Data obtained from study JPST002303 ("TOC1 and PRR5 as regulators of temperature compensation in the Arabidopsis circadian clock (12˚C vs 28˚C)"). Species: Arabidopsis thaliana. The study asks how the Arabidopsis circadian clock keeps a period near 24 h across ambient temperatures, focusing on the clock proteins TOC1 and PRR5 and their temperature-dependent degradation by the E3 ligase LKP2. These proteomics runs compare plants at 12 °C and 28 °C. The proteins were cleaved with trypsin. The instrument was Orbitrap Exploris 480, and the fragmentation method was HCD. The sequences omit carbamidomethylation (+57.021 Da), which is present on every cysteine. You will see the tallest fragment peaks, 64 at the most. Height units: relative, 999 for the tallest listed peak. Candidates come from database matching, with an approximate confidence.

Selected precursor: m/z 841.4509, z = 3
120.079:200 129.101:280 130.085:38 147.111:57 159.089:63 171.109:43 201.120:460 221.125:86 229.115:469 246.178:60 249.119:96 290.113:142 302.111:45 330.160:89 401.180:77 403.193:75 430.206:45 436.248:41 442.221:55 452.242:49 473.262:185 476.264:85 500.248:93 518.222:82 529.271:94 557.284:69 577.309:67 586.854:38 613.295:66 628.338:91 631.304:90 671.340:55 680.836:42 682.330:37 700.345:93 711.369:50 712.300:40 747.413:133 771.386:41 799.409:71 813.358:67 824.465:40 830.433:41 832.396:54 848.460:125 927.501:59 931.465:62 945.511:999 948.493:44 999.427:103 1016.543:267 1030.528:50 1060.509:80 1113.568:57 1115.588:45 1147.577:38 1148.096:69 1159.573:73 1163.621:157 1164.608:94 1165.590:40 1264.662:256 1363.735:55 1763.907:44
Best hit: VETGMIKPGM(ox)VVTFAPTGLTTEVK (prob. 98%)
Mods: oxidation on M10; Elemental formula: C112H188N26O35S2; Theoretical neutral mass: 2521.3172 Da; Bonds covered: 17 of 23; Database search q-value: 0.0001; Measured neutral mass: 2521.331 Da; Residues the ladder does not order: V1-E2, G4-M5, P8-M10, G18-L19, T21-E22
Annotation: {"945.511": "y9+", "229.115": "b2+", "201.120": "a2+", "129.101": "y1-H2O+", "1016.543": "y10+", "1264.662": "y12+", "120.079": "imm F", "473.262": "y9++", "1163.621": "y11+", "290.113": "int TGM", "747.413": "y7+", "848.460": "y8+", "249.119": "int TF", "500.248": "int PGM(ox)VV", "631.304": "b6+", "330.160": "b3+", "221.125": "int TF-CO", "476.264": "y4+", "518.222": "b5+", "1060.509": "b10+", "401.180": "int PGM(ox)V", "403.193": "int TGMI", "1159.573": "b11+", "577.309": "y5+", "613.295": "b6-H2O+", "246.178": "y2+", "927.501": "y9-H2O+", "147.111": "y1+", "1363.735": "y13+", "671.340": "b13-H2O++", "302.111": "int PGM(ox)", "430.206": "int KPGM(ox)", "1763.907": "y17+", "171.109": "int GL", "130.085": "y1-NH3+"}